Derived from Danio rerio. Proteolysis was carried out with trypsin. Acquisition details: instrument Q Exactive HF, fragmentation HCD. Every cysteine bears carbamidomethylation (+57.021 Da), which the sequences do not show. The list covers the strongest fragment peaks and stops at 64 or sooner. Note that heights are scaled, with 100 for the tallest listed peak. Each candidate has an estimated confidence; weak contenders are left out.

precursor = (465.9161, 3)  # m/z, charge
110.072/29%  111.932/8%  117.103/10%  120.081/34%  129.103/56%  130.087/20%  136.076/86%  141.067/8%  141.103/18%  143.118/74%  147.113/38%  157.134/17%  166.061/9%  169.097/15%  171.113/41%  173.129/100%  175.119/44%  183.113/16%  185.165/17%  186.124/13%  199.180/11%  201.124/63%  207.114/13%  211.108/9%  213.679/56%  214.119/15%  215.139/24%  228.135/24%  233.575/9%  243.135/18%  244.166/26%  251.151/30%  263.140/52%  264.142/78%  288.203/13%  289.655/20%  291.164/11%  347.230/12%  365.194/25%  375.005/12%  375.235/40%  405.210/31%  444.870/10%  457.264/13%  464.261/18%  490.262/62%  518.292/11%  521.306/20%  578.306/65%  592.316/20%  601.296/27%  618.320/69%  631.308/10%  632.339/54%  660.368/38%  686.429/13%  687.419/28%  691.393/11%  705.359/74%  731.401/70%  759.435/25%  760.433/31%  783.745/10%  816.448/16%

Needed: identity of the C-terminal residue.
Arginine (R).

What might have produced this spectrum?
IHNVNISQDSIR - 99%

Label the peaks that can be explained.
y1 (175.119); y2 (288.203); y3 (375.235); y4 (490.262); y5 (618.320); y6 (705.359); b2 (251.151); b3 (365.194); b4 (464.261); b5 (578.306); b5++ (289.655); b6 (691.393); y5-NH3 (601.296); imm H (110.072)

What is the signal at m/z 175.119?
m/z 175.119 is y1: the last residue (R), charge 1+.

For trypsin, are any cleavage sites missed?
None present.

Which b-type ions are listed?
b2, b3, b4, b5 and b6.

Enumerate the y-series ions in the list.
y1, y2, y3, y4, y5 and y6.